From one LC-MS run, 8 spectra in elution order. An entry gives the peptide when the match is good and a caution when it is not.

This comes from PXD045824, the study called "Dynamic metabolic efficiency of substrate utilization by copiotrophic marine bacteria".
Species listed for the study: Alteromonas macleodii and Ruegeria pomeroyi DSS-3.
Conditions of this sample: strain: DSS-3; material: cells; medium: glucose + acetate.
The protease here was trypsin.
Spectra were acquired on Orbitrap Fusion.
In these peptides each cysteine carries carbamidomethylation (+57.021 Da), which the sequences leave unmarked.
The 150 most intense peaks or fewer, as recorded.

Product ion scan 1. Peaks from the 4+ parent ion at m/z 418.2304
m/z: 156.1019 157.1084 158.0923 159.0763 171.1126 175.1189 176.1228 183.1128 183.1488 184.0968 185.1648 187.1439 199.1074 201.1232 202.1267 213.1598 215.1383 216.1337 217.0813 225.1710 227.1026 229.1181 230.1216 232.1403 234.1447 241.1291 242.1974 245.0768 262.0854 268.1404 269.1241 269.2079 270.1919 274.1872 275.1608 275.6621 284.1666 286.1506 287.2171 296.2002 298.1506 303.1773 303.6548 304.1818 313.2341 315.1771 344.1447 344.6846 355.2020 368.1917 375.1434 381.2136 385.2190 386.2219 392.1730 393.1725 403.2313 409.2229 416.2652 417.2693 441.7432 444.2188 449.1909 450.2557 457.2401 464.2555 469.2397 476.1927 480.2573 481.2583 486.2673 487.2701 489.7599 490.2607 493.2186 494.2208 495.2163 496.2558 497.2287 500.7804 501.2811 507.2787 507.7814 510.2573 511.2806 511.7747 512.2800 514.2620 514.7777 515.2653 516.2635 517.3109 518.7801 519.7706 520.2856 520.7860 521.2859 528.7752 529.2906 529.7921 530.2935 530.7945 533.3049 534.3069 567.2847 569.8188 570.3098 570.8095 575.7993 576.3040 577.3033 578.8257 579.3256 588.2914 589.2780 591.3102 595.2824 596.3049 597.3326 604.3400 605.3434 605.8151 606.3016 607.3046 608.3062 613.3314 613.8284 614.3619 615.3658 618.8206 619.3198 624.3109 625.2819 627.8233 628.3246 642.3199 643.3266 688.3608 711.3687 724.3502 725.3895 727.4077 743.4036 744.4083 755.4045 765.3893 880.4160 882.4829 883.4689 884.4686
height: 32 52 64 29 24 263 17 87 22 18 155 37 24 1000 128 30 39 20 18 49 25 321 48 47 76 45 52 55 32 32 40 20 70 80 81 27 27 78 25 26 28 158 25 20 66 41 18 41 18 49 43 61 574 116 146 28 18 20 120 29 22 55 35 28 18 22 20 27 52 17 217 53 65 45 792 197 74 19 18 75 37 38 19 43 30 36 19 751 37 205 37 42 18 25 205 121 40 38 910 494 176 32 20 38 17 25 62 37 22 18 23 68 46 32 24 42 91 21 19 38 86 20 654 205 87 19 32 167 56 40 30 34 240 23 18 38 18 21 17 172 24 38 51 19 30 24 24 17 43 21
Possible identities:
- RIDEVGTREPTIQR: 99%
PTMs: none
Intensity explained: 46%
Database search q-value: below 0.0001
Observed mass: 1668.892 Da
Peak annotations:
157.11	y1-H2O+
158.09	y1-NH3+
175.12	y1+
176.12	y1+ M+1
242.20	a2+
270.19	b2+
286.15	y2-NH3+
303.18	y2+
304.18	y2+ M+1
315.18	int. GTR
344.14	int. DEV
368.19	b3-NH3+
385.22	b3+
386.22	b3+ M+1
416.27	y3+
417.27	y3+ M+1
441.74	y7-NH3++
444.22	int. GTRE
450.26	y7++
464.26	b8++
486.27	a4+
487.27	a4+ M+1
496.26	b4-H2O+
500.78	y8++
501.28	y8++ M+1
514.26	b4+
515.27	b4+ M+1
517.31	y4+
519.77	b9-H2O++
520.29	y9-H2O++
520.79	y9-H2O++ M+1
521.29	y9-H2O++ M+2
528.78	b9++
529.29	y9++
529.79	y9++ M+1
530.29	y9++ M+2
530.79	y9++ M+3
569.82	y10-H2O++
570.31	y10-NH3++
570.81	y10-NH3++ M+1
577.30	b10++
578.83	y10++
579.33	y10++ M+1
596.30	b5-NH3+
597.33	y5-NH3+
613.33	b5+
614.36	y5+
615.37	y5+ M+1
618.82	b11-H2O++
619.32	b11-H2O++ M+1
627.82	b11++
628.32	b11++ M+1
725.39	y6-H2O+
743.40	y6+
744.41	y6+ M+1
882.48	y7-NH3+

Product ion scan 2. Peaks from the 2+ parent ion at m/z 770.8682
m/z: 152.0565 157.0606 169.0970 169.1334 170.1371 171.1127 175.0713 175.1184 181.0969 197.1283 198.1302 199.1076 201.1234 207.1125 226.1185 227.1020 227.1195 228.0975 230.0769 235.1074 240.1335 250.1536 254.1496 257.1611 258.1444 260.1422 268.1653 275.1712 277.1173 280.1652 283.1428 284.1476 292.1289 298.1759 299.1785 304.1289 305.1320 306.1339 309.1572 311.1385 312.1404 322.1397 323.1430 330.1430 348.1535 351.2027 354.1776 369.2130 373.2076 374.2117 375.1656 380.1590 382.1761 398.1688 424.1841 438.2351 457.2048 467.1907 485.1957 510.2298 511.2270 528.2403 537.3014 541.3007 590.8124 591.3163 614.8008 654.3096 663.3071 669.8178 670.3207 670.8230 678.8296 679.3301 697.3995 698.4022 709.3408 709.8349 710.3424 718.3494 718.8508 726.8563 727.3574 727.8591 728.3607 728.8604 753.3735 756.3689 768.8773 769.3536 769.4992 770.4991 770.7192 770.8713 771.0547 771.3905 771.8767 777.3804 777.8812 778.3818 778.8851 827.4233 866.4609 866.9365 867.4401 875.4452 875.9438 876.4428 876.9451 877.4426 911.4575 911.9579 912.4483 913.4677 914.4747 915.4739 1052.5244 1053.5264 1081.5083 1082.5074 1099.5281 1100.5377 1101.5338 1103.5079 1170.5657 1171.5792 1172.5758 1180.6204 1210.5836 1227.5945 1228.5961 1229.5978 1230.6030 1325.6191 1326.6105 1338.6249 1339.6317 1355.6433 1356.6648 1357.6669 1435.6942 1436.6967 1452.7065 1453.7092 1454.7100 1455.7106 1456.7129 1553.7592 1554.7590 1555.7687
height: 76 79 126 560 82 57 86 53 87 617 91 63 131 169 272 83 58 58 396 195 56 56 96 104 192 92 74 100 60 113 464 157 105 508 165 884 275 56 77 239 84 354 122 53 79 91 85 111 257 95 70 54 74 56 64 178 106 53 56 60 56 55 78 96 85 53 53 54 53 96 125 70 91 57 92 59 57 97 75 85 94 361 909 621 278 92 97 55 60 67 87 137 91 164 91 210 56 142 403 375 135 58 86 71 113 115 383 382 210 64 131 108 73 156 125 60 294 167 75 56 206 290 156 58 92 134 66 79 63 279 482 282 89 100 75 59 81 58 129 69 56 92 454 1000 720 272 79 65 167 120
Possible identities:
- DNMKGELSEVYQK: 90%
PTMs: none
Intensity explained: 9%
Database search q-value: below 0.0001
Observed mass: 1539.722 Da
Peak annotations:
230.08	b2+
257.16	y2-H2O+
258.14	y2-NH3+
275.17	y2+
438.24	y3+
537.30	y4+
590.81	y10++
591.32	y10++ M+1
753.37	y6+
770.87	parent++
866.46	y7+
1052.52	y9+
1053.53	y9+ M+1
1103.51	b10+
1180.62	y10+

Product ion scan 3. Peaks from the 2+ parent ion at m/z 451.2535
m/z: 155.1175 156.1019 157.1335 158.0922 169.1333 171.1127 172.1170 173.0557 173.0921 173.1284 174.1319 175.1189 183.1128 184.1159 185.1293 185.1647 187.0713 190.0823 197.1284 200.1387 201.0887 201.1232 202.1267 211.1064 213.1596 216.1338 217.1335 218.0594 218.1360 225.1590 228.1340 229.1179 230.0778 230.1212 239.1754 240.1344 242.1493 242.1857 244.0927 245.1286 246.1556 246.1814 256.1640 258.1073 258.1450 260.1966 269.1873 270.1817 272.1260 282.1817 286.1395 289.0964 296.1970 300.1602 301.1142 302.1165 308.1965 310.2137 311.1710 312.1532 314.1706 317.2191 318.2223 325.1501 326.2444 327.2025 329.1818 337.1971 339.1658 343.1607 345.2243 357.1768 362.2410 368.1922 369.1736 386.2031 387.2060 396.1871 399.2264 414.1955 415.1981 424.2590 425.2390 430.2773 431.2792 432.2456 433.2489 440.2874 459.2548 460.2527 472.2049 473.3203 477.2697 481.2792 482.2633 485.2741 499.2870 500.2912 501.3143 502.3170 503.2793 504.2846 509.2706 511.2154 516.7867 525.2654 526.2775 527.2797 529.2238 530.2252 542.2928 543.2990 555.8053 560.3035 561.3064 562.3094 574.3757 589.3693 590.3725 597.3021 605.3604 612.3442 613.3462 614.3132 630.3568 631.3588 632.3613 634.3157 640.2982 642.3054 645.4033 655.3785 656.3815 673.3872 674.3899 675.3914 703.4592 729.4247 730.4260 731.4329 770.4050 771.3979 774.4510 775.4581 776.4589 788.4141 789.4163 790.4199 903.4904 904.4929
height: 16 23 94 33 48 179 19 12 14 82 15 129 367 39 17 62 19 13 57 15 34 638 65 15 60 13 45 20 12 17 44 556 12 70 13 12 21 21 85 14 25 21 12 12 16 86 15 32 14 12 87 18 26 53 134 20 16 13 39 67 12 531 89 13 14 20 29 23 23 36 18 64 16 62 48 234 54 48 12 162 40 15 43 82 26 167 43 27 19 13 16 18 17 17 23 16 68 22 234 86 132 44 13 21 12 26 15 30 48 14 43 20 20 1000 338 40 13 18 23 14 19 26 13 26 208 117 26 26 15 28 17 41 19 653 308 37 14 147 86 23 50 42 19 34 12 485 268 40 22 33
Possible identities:
- LDIGADGLK: 99%
PTMs: none
Intensity explained: 58%
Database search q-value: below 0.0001
Observed mass: 900.492 Da
Peak annotations:
173.06	int. DG
187.07	int. AD
201.12	a2+
202.13	a2+ M+1
211.11	b2-H2O+
229.12	b2+
230.12	b2+ M+1
242.15	int. IGA
242.19	y2-H2O+
244.09	int. GAD
260.20	y2+
286.14	int. DIG
301.11	int. GADG
302.12	int. GADG M+1
317.22	y3+
318.22	y3+ M+1
337.20	y7++
357.18	int. DIGA
399.23	b4+
432.25	y4+
433.25	y4+ M+1
485.27	y5-H2O+
503.28	y5+
504.28	y5+ M+1
542.29	y6-H2O+
543.30	y6-H2O+ M+1
560.30	y6+
561.31	y6+ M+1
562.31	y6+ M+2
614.31	a7+
642.31	b7+
655.38	y7-H2O+
656.38	y7-H2O+ M+1
673.39	y7+
674.39	y7+ M+1
675.39	y7+ M+2
770.41	y8-H2O+
788.41	y8+
789.42	y8+ M+1
790.42	y8+ M+2
Further peaks fit a co-eluting peptide: GIVEAIAAR [z=2] - b2+ 171.11, y1+ 175.12, y2+ 246.16, b3+ 270.18, y4+ 430.28, y5+ 501.31, y6+ 630.36, y7+ 729.42

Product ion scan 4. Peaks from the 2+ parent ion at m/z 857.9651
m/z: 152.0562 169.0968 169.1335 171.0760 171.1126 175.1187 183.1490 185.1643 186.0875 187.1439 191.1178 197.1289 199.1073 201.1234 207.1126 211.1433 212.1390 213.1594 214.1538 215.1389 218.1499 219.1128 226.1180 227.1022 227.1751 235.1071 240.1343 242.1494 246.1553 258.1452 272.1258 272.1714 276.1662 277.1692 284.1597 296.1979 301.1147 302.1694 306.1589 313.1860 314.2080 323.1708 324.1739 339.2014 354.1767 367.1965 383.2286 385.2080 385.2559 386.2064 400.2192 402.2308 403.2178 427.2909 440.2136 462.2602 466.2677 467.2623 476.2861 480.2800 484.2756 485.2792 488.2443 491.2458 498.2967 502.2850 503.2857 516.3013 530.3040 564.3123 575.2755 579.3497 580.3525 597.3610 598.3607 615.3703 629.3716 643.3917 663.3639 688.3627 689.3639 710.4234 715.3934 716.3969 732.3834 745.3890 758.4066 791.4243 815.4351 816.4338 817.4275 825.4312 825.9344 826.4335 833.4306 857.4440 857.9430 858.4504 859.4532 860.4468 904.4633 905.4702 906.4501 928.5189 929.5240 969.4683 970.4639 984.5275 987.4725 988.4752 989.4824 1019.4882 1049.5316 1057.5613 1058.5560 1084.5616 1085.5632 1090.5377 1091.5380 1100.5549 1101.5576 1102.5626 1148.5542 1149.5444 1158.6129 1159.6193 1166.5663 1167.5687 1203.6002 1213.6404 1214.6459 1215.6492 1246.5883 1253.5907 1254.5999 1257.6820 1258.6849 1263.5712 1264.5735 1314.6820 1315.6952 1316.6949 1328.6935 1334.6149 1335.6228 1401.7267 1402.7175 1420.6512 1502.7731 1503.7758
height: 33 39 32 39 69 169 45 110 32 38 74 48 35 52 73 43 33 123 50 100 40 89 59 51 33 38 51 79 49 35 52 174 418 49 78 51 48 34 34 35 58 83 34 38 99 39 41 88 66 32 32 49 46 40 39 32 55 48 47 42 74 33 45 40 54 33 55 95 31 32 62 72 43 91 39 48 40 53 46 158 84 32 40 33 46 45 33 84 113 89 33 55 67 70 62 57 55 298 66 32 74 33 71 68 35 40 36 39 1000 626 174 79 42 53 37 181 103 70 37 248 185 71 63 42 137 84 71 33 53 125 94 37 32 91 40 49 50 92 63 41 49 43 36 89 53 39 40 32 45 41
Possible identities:
- VLTSTLLPSDLSPDTR: 99%
PTMs: none
Intensity explained: 42%
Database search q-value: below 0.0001
Observed mass: 1713.916 Da
Peak annotations:
175.12	y1+
185.16	a2+
213.16	b2+
276.17	y2+
277.17	y2+ M+1
284.16	int. LTS-H2O
296.20	b3-H2O+
302.17	int. LTS
314.21	b3+
383.23	b4-H2O+
403.22	int. LTST
484.28	b5-H2O+
485.28	b5-H2O+ M+1
488.24	y4+
502.29	b5+
575.28	y5+
597.36	b6-H2O+
598.36	b6-H2O+ M+1
615.37	b6+
688.36	y6+
689.36	y6+ M+1
969.47	y9-H2O+
970.46	y9-H2O+ M+1
987.47	y9+
988.48	y9+ M+1
989.48	y9+ M+2
1100.55	y10+
1101.56	y10+ M+1
1102.56	y10+ M+2
1213.64	y11+
1214.65	y11+ M+1
1215.65	y11+ M+2
1314.68	y12+
1315.70	y12+ M+1
1316.69	y12+ M+2
1401.73	y13+
1502.77	y14+
1503.78	y14+ M+1

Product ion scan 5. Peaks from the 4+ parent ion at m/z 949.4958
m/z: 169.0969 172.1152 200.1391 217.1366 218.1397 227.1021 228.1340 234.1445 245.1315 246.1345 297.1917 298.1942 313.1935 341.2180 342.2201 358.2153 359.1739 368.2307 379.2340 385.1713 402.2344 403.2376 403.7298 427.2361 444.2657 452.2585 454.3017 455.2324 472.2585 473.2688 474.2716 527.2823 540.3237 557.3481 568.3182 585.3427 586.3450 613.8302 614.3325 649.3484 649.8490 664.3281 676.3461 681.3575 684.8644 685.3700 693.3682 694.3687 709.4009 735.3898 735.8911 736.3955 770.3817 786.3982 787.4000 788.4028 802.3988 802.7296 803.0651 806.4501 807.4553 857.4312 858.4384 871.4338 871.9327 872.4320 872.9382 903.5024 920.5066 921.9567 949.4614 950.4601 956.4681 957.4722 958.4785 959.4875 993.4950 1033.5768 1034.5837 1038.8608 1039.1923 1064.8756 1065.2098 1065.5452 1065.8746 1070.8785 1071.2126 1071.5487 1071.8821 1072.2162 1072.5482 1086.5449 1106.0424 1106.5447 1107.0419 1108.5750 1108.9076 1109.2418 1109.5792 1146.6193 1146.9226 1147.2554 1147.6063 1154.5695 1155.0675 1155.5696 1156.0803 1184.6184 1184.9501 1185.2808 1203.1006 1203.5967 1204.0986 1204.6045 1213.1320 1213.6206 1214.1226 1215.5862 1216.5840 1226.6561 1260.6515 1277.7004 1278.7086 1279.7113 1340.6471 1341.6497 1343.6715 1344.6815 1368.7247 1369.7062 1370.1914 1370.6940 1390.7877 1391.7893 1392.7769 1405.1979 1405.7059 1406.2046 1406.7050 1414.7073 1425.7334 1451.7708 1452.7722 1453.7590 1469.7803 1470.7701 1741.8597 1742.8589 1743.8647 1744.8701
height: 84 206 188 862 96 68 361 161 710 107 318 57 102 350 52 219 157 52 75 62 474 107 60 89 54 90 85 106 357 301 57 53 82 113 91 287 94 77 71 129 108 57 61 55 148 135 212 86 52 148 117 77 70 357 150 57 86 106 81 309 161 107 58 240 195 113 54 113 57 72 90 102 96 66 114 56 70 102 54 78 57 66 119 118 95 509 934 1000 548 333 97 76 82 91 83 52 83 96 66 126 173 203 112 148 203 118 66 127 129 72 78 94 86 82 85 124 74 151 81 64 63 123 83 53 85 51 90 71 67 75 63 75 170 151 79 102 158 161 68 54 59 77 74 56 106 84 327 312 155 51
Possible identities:
- VAGIAGATIMGDGKVALIIDADSIATTYTSSQIEELLS: 60%
- other: 40%
Observed mass: 3793.954 Da
Peak annotations:
200.14	a3+
228.13	b3+
341.22	b4+
342.22	b4+ M+1
540.32	b7+
1213.13	b26++
1369.71	y26++

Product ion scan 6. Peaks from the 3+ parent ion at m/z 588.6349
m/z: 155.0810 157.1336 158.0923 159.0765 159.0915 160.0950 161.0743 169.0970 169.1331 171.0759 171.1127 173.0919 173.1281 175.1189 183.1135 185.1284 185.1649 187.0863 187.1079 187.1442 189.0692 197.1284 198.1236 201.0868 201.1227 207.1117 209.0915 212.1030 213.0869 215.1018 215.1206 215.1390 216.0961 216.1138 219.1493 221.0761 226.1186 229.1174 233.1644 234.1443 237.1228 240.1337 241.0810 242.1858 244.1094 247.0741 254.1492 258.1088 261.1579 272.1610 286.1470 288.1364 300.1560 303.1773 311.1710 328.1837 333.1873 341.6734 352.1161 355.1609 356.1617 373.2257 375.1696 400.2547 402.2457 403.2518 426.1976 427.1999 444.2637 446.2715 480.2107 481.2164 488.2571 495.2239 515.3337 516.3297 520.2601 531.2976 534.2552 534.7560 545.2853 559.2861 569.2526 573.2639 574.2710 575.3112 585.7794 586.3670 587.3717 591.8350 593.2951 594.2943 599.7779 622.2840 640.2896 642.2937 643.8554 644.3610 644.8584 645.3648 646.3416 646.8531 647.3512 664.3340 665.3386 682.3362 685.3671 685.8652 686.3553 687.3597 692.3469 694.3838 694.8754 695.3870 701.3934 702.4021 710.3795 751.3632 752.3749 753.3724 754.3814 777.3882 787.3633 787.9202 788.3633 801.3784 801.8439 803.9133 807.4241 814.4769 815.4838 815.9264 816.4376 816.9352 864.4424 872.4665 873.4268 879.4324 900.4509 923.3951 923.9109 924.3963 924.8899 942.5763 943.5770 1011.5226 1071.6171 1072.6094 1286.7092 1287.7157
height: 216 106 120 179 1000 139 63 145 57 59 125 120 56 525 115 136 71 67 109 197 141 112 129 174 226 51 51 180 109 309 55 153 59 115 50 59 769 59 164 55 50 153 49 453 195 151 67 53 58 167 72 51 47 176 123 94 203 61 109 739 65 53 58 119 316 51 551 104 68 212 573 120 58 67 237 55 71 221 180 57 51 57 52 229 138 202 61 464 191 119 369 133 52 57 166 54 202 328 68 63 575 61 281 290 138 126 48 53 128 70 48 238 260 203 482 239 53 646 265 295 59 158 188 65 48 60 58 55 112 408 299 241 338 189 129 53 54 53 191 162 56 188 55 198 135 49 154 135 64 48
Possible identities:
- VDIPQEAFISALKMDS: 99%
PTMs: none
Intensity explained: 16%
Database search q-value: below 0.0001
Observed mass: 1762.883 Da
Peak annotations:
187.11	a2+
215.10	b2+
221.08	y2+
328.18	b3+
352.12	y3+
480.21	y4+
481.22	y4+ M+1
593.30	y5+
594.29	y5+ M+1
664.33	y6+
665.34	y6+ M+1
682.34	b6+
751.36	y7+
753.37	b7+
754.38	b7+ M+1
864.44	y8+
900.45	b8+
1011.52	y9+
Further peaks fit a co-eluting peptide: MGWTSQEKLDAIVQR [z=3] - y1+ 175.12, b2+ 189.07, y2+ 303.18, y3+ 402.25, y5+ 586.37, y6+ 701.39, y7+ 814.48, y8+ 942.58, y9+ 1071.62, y11+ 1286.71

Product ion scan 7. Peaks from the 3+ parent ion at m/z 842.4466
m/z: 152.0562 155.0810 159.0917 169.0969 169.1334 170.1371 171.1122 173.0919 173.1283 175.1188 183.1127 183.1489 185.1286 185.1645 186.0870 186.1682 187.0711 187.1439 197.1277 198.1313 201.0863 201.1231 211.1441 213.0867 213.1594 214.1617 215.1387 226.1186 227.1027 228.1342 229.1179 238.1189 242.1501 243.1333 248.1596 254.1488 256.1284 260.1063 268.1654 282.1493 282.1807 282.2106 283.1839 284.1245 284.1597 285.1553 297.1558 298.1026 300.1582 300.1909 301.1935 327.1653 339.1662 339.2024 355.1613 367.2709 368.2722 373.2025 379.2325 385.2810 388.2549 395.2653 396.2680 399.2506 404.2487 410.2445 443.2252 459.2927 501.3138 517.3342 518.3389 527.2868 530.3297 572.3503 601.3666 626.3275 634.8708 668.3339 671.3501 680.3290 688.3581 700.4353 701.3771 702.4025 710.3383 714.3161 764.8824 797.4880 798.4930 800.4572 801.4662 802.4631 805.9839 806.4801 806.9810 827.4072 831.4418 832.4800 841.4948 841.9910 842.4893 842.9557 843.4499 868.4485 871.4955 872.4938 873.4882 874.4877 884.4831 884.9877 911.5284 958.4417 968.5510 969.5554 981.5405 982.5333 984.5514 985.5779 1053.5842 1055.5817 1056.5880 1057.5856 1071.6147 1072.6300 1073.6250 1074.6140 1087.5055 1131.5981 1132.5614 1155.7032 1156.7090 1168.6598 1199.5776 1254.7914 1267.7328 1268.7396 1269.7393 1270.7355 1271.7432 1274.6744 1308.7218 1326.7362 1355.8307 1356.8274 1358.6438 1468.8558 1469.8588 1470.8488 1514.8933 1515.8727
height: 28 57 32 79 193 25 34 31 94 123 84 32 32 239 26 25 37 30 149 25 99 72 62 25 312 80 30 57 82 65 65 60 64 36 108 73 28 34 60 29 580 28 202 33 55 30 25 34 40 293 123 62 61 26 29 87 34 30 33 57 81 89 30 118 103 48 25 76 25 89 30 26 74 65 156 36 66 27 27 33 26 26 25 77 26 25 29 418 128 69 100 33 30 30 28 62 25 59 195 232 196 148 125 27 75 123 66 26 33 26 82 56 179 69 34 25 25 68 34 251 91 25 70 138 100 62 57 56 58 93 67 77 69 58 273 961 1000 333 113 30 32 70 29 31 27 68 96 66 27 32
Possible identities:
- GAVGGEGWLMQLGTLSGNPVAAAAGLK: 99%
PTMs: none
Intensity explained: 21%
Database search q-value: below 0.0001
Observed mass: 2524.318 Da
Peak annotations:
159.09	immonium W
228.13	b3+
242.15	int. VAA
268.17	int. PVA
285.16	b4+
300.19	y3-NH3+
301.19	y3-NH3+ M+1
339.20	int. PVAA
388.25	y4+
399.25	y9++
459.29	y5+
530.33	y6+
601.37	y7+
700.44	y8+
714.32	b8+
797.49	y9+
798.49	y9+ M+1
827.41	b9+
911.53	y10+
958.44	b10+
968.55	y11+
969.56	y11+ M+1
1055.58	y12+
1056.59	y12+ M+1
1057.59	y12+ M+2
1168.66	y13+
1199.58	b12+
1308.72	y15-H2O+
1326.74	y15+

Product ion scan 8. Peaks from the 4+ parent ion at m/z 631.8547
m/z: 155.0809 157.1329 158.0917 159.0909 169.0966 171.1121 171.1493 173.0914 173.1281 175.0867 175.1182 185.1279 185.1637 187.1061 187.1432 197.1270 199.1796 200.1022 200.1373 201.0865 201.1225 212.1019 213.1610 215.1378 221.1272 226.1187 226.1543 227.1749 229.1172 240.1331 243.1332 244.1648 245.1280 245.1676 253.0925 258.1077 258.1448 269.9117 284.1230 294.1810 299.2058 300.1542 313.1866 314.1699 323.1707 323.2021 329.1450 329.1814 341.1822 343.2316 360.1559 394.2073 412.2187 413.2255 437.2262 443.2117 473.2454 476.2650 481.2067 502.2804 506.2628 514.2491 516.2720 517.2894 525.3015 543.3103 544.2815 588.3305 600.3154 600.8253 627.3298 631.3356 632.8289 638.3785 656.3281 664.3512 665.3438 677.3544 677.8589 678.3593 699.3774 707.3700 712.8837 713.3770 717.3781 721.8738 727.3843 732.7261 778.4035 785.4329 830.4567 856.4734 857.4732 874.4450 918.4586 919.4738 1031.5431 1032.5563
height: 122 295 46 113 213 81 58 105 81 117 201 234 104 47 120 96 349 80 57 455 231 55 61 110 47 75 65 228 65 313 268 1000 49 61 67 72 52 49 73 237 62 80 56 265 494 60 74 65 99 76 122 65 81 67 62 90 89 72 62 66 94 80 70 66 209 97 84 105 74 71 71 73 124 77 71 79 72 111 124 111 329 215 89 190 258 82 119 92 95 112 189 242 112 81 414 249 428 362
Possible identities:
- LLLDHDPNLPAATALLAELEAVPK: 90%
PTMs: none
Intensity explained: 40%
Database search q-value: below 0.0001
Observed mass: 2523.390 Da
Peak annotations:
199.18	a2+
226.15	y2-H2O+
227.17	b2+
240.13	int. PAA
244.16	y2+
245.17	y2+ M+1
300.15	int. EAV
314.17	int. LAE
341.18	int. PAAT
343.23	y3+
412.22	int. PAATA
443.21	int. AELE
516.27	b9++
525.30	y5-H2O+
543.31	y5+
600.32	b11++
627.33	b12-NH3++
638.38	y6-H2O+
677.35	b13-H2O++
677.86	b13-NH3++
678.36	b13-NH3++ M+1
707.37	b6+
712.88	b14-H2O++
713.38	b14-NH3++
721.87	b14++
785.43	y7+
856.47	y8+
857.47	y8+ M+1
918.46	b8+
1031.54	b9+